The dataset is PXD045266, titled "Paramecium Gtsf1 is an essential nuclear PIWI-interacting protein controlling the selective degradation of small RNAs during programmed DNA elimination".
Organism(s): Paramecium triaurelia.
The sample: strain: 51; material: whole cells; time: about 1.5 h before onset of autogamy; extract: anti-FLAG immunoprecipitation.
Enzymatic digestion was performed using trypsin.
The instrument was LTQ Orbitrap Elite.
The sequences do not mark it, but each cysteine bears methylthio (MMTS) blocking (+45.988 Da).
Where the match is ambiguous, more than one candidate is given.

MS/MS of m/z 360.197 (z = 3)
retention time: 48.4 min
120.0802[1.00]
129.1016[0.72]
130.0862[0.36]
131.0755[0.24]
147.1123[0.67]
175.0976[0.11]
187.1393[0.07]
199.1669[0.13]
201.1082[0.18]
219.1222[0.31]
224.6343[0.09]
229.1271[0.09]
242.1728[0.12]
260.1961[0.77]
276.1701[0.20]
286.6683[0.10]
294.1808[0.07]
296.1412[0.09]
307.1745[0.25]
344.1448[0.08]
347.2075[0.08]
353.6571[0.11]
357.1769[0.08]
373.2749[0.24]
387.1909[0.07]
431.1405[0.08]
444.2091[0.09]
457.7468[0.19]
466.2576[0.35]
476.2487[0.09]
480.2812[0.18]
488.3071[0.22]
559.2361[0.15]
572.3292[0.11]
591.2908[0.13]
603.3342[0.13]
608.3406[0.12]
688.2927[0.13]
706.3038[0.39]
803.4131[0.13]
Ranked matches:
  FKAEDDIIK - very strong
Modified residues: none
Molecular formula: C49H79N11O16
Theoretical neutral mass: 1077.5706 Da
Matched intensity: 67%
Cleavages seen: 8 of 8
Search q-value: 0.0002
Stretches of unproven order: none
Fragment matches:
120.0802[1.00] "imm. F"
129.1016[0.72] "y(1)-H2O"
130.0862[0.36] "y(1)-NH3"
131.0755[0.24] "unknown"
147.1123[0.67] "y(1)"
175.0976[0.11] "unknown"
187.1393[0.07] "unknown"
199.1669[0.13] "unknown"
201.1082[0.18] "unknown"
219.1222[0.31] "unknown"
224.6343[0.09] "unknown"
229.1271[0.09] "unknown"
242.1728[0.12] "unknown"
260.1961[0.77] "y(2)"
276.1701[0.20] "b(2)"
286.6683[0.10] "unknown"
294.1808[0.07] "unknown"
296.1412[0.09] "b(5)^2+"
307.1745[0.25] "unknown"
344.1448[0.08] "internal DDI"
347.2075[0.08] "b(3)"
353.6571[0.11] "b(6)^2+"
357.1769[0.08] "unknown"
373.2749[0.24] "unknown"
387.1909[0.07] "unknown"
431.1405[0.08] "internal AEDD"
444.2091[0.09] "internal KAED"
457.7468[0.19] "y(8)-NH3^2+"
466.2576[0.35] "y(8)^2+"
476.2487[0.09] "b(4)"
480.2812[0.18] "unknown"
488.3071[0.22] "y(4)"
559.2361[0.15] "unknown"
572.3292[0.11] "unknown"
591.2908[0.13] "unknown"
603.3342[0.13] "y(5)"
608.3406[0.12] "unknown"
688.2927[0.13] "b(6)-H2O"
706.3038[0.39] "b(6)"
803.4131[0.13] "y(7)"